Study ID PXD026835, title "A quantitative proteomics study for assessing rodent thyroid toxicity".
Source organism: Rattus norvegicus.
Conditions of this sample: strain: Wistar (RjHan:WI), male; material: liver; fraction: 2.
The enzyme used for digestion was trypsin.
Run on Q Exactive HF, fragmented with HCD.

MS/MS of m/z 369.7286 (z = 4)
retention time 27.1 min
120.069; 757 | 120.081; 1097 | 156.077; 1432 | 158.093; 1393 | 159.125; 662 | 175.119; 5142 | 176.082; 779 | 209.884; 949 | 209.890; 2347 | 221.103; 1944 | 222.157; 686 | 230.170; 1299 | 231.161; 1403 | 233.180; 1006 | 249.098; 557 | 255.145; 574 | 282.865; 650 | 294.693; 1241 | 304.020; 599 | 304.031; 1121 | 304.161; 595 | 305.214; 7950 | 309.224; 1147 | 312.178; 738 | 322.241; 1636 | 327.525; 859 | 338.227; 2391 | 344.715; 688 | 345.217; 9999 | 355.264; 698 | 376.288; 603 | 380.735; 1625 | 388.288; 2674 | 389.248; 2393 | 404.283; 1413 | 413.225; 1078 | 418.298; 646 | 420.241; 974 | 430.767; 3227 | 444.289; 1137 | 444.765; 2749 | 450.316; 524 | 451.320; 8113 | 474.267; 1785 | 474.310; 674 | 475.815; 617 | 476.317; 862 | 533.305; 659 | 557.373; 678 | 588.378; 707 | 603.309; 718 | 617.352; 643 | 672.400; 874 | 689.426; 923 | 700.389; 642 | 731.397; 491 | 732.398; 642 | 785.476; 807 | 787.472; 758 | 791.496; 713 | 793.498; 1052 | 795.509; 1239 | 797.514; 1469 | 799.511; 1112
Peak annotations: {"451.32": "y1", "588.38": "y2", "294.69": "y2²⁺", "787.47": "y4", "231.16": "b1²⁺", "689.43": "b3", "345.22": "b3²⁺", "380.74": "b4²⁺", "444.77": "b5²⁺", "557.37": "b2-NH3", "672.40": "b3-NH3", "305.21": "whole tag"}
Proposed sequence: [TMTpro]-RIDAQHK[TMTpro] (confidence 99%)
PTMs: a TMTpro tag on the N-terminus and a TMTpro tag on K7
Elemental formula: C52[13C]14H112N16[15N]4O17
Monoisotopic mass: 1474.8865 Da
Precursor mass error: -0.8 ppm
Source protein: Propionyl-CoA carboxylase beta chain, mitochondrial (Pccb, P07633)
Species: Rattus norvegicus